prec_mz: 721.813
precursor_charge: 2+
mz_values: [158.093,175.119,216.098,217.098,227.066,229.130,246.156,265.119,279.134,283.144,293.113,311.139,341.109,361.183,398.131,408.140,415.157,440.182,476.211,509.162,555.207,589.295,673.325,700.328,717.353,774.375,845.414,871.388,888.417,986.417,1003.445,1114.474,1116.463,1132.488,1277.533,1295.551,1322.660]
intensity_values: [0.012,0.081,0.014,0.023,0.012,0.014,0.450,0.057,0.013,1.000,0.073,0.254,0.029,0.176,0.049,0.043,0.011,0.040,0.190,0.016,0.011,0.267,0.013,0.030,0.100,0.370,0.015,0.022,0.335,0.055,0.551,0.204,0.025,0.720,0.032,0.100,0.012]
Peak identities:
ion	m/z
y1 +R	175.119
y2 +A	246.156
y3 +D	361.183
y4 +D	476.211
y5 +L	589.295
y6 +Q	717.353
y7 +G	774.375
y8 +N	888.417
y9 +D	1003.445
y10 +E	1132.488
y11 +Y	1295.551
b2 +FY	311.139
b3 +E	440.182
b4 +D	555.207
y1-NH3	158.093
y2-NH3	229.130
y6-NH3	700.328
y8-NH3	871.388
y9-NH3	986.417
y10-H2O	1114.474
y11-H2O	1277.533
a2	283.144
int YE-CO	265.119
int YE	293.113
int YED	408.140
int DNGQ	415.157
Call: FYEDNGQLDDAR, confident, 99%
Modifications: none | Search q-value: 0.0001 | Source protein: Pre-mRNA-splicing factor SYF1 (Xab2, Q9DCD2) | Residues: 404-415 | Observed mass: 1441.611 Da | Residues whose order the peaks leave open: none

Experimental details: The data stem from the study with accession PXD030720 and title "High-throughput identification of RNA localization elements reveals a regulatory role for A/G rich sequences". This one is from Mus musculus. The study identifies RNA sequence elements in mouse 3′ UTRs that direct transcripts to neurites, using a massively parallel reporter assay in neuronal cell lines. Proteins binding the identified localization elements were found by pull-down with desthiobiotinylated RNA probes from lysates of differentiated CAD or N2a cells, followed by LC-MS/MS. Recorded for this sample: material: RNA pull-down eluate from differentiated neuronal cell lysate; extract: desthiobiotinylated RNA affinity purification. Proteolytic enzyme: trypsin. Data acquired on Q Exactive HF. Note that fragments of known charge are reported as if singly charged.